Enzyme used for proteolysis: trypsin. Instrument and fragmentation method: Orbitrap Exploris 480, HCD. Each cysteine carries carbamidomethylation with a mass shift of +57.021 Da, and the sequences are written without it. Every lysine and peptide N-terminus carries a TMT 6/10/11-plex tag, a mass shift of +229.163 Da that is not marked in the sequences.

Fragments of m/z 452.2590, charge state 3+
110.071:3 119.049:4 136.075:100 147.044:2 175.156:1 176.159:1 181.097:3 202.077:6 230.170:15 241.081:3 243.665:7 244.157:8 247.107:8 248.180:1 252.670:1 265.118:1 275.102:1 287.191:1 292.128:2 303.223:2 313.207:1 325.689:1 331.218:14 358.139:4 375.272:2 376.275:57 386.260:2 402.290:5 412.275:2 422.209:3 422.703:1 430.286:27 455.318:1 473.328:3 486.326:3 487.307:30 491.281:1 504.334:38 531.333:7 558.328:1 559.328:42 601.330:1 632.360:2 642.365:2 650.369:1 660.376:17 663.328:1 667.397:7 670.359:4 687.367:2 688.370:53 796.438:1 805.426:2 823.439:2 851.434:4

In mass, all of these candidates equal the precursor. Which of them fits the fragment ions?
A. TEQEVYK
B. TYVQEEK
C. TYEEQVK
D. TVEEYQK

Select D (TVEEYQK).

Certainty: near certain, 98%
Ion assignments: {"376.275": "y1", "504.334": "y2", "252.670": "y2^2", "667.397": "y3", "796.438": "y4", "331.218": "b1", "430.286": "b2", "559.328": "b3", "688.370": "b4", "851.434": "b5", "486.326": "y2-H2O", "487.307": "y2-NH3", "244.157": "y2-NH3^2", "650.369": "y3-NH3", "325.689": "y3-NH3^2", "412.275": "b2-H2O", "670.359": "b4-H2O", "303.223": "a1", "402.290": "a2", "531.333": "a3", "660.376": "a4", "823.439": "a5", "292.128": "YQ internal", "136.075": "imm(Y)", "230.170": "whole tag"}